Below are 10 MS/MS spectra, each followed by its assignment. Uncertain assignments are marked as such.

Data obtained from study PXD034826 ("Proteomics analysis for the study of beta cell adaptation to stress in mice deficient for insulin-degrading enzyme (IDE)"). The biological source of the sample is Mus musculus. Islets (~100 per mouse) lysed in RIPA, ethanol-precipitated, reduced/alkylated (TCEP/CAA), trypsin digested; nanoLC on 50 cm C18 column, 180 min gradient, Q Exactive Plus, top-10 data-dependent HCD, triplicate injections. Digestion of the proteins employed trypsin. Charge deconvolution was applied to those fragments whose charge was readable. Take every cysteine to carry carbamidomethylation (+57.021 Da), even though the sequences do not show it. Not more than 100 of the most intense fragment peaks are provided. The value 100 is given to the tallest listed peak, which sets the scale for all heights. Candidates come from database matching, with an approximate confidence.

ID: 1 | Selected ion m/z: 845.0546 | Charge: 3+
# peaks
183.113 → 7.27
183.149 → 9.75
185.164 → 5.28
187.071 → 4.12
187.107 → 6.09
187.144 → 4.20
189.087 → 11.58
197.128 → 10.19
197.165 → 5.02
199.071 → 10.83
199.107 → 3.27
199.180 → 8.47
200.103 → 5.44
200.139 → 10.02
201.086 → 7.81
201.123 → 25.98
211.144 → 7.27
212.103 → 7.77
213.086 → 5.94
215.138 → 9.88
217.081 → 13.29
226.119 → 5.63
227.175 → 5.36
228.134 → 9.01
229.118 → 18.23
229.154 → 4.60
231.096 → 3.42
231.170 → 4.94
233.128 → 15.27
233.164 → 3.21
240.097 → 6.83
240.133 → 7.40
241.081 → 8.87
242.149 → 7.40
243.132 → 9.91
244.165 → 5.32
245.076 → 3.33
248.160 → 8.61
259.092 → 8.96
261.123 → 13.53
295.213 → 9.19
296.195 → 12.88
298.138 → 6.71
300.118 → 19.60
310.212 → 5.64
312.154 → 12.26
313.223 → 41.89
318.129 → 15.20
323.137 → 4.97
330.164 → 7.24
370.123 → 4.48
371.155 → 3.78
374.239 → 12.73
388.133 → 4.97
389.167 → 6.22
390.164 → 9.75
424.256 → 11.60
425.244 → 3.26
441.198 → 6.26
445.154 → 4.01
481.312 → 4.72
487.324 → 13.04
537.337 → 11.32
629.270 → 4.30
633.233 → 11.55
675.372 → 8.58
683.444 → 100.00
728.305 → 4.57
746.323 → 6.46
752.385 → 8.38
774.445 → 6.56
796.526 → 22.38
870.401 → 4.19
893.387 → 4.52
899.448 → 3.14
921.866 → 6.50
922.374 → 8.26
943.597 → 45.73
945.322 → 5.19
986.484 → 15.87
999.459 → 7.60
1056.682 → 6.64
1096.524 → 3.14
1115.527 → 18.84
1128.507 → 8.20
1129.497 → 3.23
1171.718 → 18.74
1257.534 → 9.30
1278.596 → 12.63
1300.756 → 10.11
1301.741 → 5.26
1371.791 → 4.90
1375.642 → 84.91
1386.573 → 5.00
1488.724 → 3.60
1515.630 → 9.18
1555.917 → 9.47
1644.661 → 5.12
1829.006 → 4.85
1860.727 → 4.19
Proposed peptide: KAIPAGCGDEEEEEEESILDTVL (confidence 99%)
Precursor mass error: -0.2 ppm
Annotation:
313.22 → b3
296.20 → b3-NH3
197.13 → b4-NH3++
200.14 → b2
1257.53 → b12
295.21 → b3-H2O
1515.63 → b14
922.37 → b17-NH3++
1128.51 → b11
999.46 → b10
183.11 → b2-NH3
921.87 → b17-H2O++
1644.66 → b15
1386.57 → b13
231.17 → y2
481.31 → b5
629.27 → b12++
870.40 → b9
1860.73 → b17

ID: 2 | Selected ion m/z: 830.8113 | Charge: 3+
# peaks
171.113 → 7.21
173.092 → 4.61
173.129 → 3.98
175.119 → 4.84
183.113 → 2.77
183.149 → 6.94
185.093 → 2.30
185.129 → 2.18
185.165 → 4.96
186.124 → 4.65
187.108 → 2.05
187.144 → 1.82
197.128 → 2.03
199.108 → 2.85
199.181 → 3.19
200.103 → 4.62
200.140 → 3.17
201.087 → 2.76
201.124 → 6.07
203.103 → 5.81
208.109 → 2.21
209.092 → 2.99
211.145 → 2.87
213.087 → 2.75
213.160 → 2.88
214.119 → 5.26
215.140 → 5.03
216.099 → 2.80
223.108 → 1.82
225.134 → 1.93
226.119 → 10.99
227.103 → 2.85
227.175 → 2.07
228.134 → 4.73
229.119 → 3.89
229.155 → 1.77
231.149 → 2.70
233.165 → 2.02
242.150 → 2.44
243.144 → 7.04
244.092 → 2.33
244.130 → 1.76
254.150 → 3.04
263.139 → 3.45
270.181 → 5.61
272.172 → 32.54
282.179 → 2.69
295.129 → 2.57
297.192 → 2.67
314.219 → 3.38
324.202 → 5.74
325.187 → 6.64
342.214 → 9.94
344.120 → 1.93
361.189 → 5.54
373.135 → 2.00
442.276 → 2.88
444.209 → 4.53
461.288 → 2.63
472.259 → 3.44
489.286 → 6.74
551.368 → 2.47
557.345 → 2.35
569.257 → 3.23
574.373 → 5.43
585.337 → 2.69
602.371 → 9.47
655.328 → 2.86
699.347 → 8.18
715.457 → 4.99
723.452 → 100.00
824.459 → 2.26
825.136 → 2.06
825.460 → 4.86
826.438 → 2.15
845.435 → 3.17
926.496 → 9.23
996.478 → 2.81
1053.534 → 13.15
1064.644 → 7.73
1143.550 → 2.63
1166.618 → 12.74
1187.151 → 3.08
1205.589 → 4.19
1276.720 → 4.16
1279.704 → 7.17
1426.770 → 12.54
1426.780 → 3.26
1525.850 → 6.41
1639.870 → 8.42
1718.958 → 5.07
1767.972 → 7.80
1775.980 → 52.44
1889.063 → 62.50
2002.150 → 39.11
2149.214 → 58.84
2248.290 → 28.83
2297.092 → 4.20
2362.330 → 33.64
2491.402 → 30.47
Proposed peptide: KNVFIIGATNRPDIIDPAILRPG (confidence 99%)
Precursor mass error: +0.1 ppm
Annotation:
723.45 → y7
1889.06 → y18
2149.21 → y20
1775.98 → y17
2002.15 → y19
2362.33 → y22
2248.29 → y21
226.12 → b2-NH3
342.21 → b3
602.37 → b5
1767.97 → b16
1064.64 → y10
171.11 → internal-IG
243.14 → b2
489.29 → b4
325.19 → b3-NH3
201.12 → internal-DI-CO
324.20 → b3-H2O
361.19 → internal-NVF
574.37 → a5
214.12 → internal-NV
1718.96 → y16
715.46 → b6
186.12 → internal-NV-CO
173.09 → y2
1276.72 → y12
229.12 → internal-DI
472.26 → b4-NH3
314.22 → a3
1426.78 → b13
199.18 → internal-II-CO
442.28 → y4
216.10 → internal-TN
213.09 → internal-PD
585.34 → b5-NH3
282.18 → internal-PAI
461.29 → a4
551.37 → internal-PAILR
242.15 → internal-IGA
185.09 → internal-PD-CO
824.46 → y15++
185.13 → internal-AI
227.18 → internal-II
825.14 → precursor-NH3+++
225.13 → b2-H2O

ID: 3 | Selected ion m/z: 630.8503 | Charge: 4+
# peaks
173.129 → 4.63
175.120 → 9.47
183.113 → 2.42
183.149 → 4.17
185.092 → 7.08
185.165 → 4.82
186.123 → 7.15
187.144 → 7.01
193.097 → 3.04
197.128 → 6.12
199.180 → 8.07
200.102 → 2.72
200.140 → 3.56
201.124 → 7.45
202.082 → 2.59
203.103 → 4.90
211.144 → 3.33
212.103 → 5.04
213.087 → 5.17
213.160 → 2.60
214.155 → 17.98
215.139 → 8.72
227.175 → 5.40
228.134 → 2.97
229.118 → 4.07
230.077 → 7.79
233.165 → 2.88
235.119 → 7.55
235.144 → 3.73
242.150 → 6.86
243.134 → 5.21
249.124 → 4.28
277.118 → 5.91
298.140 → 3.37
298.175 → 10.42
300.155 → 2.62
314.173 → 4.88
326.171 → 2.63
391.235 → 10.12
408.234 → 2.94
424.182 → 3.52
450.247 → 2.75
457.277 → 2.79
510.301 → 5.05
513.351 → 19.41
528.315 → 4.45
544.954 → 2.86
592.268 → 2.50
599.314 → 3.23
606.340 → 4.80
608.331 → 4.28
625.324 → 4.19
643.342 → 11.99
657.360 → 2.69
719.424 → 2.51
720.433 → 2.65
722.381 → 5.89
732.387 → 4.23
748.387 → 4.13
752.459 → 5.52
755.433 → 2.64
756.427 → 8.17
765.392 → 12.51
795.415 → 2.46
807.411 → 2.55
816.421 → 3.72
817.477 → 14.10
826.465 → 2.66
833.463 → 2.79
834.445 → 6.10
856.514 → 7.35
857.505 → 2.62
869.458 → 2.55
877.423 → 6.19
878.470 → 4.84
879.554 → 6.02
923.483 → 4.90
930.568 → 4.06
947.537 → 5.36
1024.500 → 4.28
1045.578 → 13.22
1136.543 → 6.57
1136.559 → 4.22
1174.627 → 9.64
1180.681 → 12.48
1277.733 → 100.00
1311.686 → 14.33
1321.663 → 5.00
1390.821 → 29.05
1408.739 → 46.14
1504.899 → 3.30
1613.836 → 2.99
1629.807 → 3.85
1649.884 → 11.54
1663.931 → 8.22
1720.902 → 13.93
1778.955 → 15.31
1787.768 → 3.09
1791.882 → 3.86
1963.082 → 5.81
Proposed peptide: TTLLEALDCILPPTRPTDKPLR (confidence 99%)
Precursor mass error: -2.4 ppm
Annotation:
1277.73 → y11
1390.82 → y12
513.35 → y4
1778.96 → y15
1180.68 → y10
298.18 → b3-H2O
175.12 → y1
1663.93 → y14
185.09 → b2-H2O
1963.08 → y17
752.46 → y13++
203.10 → b2
314.17 → internal-LEA
300.16 → internal-ALD

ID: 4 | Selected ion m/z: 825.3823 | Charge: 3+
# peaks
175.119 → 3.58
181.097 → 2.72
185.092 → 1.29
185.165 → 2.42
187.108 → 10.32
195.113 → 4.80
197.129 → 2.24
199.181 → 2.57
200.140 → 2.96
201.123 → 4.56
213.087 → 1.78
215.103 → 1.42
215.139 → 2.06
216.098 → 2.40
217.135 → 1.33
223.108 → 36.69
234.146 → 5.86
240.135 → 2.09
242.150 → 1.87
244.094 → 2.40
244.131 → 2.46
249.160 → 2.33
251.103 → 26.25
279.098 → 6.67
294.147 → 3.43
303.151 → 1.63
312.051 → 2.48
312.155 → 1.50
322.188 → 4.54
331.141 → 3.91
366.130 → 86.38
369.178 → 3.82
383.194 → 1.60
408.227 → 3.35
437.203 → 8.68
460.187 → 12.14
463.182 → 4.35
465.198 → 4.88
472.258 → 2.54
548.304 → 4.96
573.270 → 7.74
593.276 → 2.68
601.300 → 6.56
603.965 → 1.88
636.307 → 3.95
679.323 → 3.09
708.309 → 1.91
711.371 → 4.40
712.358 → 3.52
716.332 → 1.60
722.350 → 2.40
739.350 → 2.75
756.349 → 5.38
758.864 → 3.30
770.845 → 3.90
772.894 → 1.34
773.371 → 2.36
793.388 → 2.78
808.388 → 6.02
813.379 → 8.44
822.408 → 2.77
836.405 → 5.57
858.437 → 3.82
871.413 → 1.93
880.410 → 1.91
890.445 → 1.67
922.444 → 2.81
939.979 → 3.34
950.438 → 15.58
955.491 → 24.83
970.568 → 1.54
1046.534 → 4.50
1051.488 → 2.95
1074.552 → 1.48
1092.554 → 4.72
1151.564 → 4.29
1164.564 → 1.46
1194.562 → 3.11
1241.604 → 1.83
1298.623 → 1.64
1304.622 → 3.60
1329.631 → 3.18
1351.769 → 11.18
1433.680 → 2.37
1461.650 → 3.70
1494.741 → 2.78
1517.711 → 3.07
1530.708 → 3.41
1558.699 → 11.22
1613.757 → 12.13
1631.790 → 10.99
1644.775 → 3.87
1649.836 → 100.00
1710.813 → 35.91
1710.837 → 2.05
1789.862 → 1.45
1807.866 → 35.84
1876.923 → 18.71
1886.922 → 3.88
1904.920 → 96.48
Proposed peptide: no reliable match

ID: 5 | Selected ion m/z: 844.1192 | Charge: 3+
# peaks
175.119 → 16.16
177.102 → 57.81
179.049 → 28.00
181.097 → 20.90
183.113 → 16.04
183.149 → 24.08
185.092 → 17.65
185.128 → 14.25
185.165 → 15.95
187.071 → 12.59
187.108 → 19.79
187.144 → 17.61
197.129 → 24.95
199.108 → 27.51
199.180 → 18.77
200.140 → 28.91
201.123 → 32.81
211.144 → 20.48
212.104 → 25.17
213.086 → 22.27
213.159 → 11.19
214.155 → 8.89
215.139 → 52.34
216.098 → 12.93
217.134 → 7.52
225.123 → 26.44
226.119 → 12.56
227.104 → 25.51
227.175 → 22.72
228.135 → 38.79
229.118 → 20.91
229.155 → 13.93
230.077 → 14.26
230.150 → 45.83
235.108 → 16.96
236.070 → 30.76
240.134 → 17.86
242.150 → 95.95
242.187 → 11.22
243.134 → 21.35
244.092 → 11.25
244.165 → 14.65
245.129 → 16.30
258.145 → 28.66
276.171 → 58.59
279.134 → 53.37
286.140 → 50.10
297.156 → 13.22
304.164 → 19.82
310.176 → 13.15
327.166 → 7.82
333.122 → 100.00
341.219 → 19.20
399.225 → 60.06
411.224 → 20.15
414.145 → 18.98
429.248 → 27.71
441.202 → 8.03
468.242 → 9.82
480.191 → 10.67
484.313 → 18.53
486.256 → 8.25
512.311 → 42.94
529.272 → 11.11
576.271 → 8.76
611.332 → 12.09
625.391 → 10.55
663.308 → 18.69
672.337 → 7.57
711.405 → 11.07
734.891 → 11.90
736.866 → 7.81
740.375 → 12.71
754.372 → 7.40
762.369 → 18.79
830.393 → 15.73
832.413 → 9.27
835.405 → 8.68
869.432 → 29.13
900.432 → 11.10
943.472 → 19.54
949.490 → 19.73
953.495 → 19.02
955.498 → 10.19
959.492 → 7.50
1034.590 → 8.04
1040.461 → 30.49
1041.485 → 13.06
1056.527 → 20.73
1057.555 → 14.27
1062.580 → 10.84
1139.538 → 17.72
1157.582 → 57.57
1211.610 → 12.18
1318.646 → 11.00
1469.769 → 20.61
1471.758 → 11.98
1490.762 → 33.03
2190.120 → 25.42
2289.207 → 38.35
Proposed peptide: not identified

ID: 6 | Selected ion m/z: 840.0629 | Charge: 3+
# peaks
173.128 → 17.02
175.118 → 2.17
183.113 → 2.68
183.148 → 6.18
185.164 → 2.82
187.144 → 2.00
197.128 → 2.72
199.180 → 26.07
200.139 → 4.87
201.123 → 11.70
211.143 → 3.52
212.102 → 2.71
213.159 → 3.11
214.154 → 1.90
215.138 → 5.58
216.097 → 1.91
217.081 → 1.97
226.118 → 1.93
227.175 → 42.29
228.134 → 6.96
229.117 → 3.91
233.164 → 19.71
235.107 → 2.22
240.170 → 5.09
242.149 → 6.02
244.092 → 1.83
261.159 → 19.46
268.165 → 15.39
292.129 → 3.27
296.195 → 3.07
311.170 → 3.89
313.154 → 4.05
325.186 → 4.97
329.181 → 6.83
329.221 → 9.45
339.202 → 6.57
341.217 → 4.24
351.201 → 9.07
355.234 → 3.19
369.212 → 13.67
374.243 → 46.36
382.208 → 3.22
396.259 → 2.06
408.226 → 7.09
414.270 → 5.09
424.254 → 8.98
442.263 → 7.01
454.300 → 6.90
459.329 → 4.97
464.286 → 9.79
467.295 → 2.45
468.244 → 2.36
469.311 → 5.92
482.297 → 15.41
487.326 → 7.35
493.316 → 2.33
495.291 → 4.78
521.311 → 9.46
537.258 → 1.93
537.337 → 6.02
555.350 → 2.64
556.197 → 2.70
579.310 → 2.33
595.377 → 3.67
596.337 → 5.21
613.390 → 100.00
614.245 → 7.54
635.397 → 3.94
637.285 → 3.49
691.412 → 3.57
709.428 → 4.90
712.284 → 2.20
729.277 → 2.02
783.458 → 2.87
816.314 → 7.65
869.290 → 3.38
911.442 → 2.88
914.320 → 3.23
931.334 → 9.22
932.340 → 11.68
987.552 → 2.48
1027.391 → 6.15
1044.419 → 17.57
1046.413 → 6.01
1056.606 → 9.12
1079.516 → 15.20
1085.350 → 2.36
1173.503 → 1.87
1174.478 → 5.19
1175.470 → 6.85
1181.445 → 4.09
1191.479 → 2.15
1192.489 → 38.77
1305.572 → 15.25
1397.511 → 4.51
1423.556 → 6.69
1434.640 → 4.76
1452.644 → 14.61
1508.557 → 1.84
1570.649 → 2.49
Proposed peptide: TVAGIIVEPIQSEGGDNHASDDFF (confidence 90%)
Precursor mass error: +0.4 ppm
Annotation:
173.13 → a2
201.12 → b2
424.25 → b5-H2O
442.26 → b5
329.18 → b4
537.34 → b6-H2O
414.27 → a5
1397.51 → y13
1181.45 → y11
313.15 → y2
311.17 → b4-H2O
783.46 → b8
183.11 → b2-H2O
555.35 → b6
1508.56 → y14-NH3

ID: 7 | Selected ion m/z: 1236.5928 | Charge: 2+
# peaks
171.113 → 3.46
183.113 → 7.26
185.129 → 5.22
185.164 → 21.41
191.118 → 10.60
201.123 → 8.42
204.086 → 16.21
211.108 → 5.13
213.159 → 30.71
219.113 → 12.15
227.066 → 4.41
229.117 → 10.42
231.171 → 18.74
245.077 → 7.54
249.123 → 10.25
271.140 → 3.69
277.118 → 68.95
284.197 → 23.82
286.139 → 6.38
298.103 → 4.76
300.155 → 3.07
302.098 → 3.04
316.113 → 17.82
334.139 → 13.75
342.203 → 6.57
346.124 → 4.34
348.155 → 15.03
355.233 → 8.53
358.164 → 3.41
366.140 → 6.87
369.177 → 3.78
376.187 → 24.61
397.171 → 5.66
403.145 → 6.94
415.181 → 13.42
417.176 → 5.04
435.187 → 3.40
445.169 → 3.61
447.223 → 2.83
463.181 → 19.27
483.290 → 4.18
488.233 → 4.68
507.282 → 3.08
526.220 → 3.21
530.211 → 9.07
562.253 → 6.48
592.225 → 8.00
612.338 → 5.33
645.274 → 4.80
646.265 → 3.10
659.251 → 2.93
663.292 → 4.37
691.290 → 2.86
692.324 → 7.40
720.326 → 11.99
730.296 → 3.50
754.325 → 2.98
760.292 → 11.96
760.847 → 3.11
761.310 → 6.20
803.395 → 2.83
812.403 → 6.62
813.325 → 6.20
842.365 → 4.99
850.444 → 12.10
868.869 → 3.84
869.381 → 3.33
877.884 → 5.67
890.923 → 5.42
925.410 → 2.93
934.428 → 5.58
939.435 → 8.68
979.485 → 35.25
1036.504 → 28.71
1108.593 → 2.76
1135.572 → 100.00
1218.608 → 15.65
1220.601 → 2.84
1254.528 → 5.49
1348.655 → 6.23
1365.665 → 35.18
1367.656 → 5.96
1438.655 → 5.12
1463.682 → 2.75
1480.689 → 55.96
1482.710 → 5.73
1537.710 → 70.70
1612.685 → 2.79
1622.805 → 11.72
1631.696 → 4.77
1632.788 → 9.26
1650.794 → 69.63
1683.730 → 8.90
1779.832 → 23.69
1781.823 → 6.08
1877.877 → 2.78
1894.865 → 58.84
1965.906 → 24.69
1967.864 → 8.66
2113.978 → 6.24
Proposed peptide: VLAAQETHEGVTEDGIEDAFEVL (confidence 99%)
Precursor mass error: +0.3 ppm
Annotation:
1135.57 → b11
1537.71 → b15
1650.79 → b16
277.12 → internal-FE
1894.87 → b18
1480.69 → b14
979.49 → b9
1365.67 → b13
213.16 → b2
1036.50 → b10
1965.91 → b19
376.19 → internal-FEV
284.20 → b3
1779.83 → b17
185.16 → a2
463.18 → internal-EDAF
231.17 → y2
316.11 → internal-EDA
1218.61 → b12-H2O
348.16 → internal-AFE
334.14 → internal-DAF
415.18 → internal-EDGI
219.11 → internal-AF
850.44 → b8
1622.81 → a16
191.12 → internal-AF-CO
229.12 → internal-EV
249.12 → internal-FE-CO
1632.79 → b16-H2O
355.23 → b4
201.12 → internal-VT
245.08 → internal-ED
183.11 → internal-VT-H2O
403.15 → internal-TEDG
342.20 → y3-H2O
286.14 → internal-EGV
612.34 → b6
185.13 → internal-LA
211.11 → internal-EV-H2O
298.10 → internal-EDA-H2O
227.07 → internal-ED-H2O
346.12 → internal-TED
483.29 → b5
271.14 → internal-AAQ
171.11 → internal-GI
760.85 → b15-NH3++
507.28 → y4
300.16 → internal-GIE
302.10 → internal-EDG
447.22 → internal-AFEV

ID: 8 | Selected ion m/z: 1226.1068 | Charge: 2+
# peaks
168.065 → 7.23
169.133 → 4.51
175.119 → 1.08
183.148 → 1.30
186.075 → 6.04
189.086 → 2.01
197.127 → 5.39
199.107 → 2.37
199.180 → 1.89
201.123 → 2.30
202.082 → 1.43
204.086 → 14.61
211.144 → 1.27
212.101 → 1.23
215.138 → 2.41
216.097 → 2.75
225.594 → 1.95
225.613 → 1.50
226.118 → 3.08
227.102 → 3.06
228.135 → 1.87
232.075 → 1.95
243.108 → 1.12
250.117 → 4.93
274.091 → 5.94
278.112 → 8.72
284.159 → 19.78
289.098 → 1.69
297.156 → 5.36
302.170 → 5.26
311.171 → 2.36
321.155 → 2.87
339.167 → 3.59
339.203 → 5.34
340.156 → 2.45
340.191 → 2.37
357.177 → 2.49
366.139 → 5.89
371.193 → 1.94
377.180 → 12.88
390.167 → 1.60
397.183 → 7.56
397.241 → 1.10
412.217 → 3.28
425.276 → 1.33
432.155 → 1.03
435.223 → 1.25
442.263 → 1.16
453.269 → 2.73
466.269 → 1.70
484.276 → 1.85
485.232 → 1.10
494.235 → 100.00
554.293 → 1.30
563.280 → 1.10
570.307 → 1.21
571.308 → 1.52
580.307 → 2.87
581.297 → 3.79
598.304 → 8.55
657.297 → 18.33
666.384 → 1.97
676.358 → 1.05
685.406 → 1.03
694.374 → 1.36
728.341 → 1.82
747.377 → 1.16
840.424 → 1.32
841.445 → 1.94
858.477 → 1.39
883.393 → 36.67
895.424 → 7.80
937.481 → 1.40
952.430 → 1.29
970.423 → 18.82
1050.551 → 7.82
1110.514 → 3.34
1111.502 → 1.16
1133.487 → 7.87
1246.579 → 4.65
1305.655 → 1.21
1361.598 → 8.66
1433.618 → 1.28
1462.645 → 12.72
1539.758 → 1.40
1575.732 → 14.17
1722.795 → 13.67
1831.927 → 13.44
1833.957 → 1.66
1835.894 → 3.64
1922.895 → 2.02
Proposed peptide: STLINSLFLTDLYSPEYPGPSH (confidence 99%)
Precursor mass error: -0.6 ppm
Annotation:
494.24 → y5
883.39 → y8
284.16 → b3-H2O
970.42 → y9
657.30 → y6
1575.73 → y14
1722.80 → y15
1462.65 → y13
1361.60 → y12
1133.49 → y10
397.18 → y4
197.13 → internal-TL-H2O
302.17 → b3
1246.58 → y11
1835.89 → y16
339.17 → internal-PGPS
227.10 → internal-PE
340.16 → y3
215.14 → internal-TL
199.11 → internal-PE-CO
201.12 → internal-SL
1922.90 → y17
189.09 → b2
228.14 → internal-IN
390.17 → internal-PEY
202.08 → internal-NS
858.48 → b8-H2O
442.26 → internal-TLIN
243.11 → y2
397.24 → b4-H2O

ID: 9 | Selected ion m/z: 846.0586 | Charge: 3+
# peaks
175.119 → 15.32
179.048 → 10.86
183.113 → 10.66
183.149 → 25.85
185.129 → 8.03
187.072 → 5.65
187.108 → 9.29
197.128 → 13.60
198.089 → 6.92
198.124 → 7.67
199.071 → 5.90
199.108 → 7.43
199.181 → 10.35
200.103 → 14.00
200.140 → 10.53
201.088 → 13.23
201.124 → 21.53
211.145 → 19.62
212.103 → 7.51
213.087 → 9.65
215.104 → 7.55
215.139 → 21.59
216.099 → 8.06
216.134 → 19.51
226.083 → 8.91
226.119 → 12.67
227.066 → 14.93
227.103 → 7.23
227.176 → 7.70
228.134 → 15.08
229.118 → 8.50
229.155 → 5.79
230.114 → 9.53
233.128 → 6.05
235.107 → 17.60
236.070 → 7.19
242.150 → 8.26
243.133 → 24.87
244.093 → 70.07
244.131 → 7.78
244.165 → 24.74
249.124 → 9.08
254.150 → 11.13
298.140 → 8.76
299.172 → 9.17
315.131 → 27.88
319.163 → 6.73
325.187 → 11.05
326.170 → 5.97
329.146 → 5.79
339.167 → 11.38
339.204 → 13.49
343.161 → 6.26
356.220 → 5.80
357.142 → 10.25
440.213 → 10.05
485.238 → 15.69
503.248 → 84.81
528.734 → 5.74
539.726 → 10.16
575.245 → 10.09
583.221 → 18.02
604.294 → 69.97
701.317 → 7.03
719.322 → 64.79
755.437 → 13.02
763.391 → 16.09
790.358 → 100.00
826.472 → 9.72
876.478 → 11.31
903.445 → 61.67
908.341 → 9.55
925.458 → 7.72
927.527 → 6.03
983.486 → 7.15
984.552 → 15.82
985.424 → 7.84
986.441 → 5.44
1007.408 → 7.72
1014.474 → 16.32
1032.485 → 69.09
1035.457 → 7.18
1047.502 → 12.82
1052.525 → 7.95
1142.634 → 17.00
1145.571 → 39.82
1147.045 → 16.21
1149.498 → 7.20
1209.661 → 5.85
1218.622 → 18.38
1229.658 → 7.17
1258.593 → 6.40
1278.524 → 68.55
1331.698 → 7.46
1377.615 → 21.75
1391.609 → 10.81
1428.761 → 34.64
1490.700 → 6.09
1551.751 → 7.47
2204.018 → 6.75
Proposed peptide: DQAQEDAQVAAEILEIADTPSGDK with a sodium ion in place of a proton (+21.982 Da); the site is not settled (confidence 90%)
Annotation:
790.36 → y8
503.25 → y5
244.09 → b2
604.29 → y6
1032.49 → y10
1278.52 → b12
719.32 → y7
903.45 → y9
1145.57 → y11
315.13 → b3
243.13 → internal-EI
215.14 → internal-EI-CO
1014.47 → y10-H2O
1147.05 → y22++
485.24 → y5-H2O
228.13 → internal-QV
227.07 → b2-NH3
200.10 → internal-QA
201.09 → internal-AE
1047.50 → y20++
1391.61 → b13
200.14 → internal-QV-CO
199.18 → internal-IL-CO
357.14 → internal-PSGD
908.34 → b8
299.17 → internal-AQV
226.08 → b2-H2O
242.15 → internal-VAA
216.10 → a2
185.13 → internal-IA
244.13 → y2-H2O
1007.41 → b9
227.18 → internal-IL
199.11 → internal-TP
701.32 → y7-H2O
319.16 → y3
343.16 → internal-TPSG
356.22 → internal-EIL
329.15 → internal-AQE
187.07 → internal-AD

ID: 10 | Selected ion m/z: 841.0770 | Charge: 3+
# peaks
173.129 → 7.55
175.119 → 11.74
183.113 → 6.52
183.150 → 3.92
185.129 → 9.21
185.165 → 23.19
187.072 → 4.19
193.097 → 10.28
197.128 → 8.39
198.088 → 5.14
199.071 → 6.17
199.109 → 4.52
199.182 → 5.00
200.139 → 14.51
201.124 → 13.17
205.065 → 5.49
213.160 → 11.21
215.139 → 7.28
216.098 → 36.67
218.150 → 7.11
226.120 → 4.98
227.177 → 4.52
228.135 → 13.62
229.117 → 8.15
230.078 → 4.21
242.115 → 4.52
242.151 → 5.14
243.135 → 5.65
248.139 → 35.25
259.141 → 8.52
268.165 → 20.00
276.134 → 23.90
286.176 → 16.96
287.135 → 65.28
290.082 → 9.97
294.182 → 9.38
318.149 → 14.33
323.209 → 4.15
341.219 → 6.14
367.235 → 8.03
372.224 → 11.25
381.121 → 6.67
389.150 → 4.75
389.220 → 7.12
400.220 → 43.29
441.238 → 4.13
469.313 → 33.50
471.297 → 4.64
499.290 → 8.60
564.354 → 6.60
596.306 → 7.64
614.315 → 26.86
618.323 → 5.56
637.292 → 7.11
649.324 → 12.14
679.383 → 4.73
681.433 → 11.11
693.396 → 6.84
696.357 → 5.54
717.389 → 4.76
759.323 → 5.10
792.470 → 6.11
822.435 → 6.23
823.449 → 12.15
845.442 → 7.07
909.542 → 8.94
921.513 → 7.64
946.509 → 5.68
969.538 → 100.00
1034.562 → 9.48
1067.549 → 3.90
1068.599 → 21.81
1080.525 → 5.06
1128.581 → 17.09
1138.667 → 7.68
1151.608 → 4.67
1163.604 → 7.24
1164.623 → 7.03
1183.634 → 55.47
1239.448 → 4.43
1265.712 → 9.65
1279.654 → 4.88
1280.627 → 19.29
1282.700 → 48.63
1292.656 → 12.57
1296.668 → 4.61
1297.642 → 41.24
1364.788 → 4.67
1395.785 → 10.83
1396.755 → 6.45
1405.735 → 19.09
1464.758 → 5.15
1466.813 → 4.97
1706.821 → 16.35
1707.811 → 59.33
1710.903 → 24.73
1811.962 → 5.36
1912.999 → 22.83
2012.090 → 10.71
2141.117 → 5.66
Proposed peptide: unassigned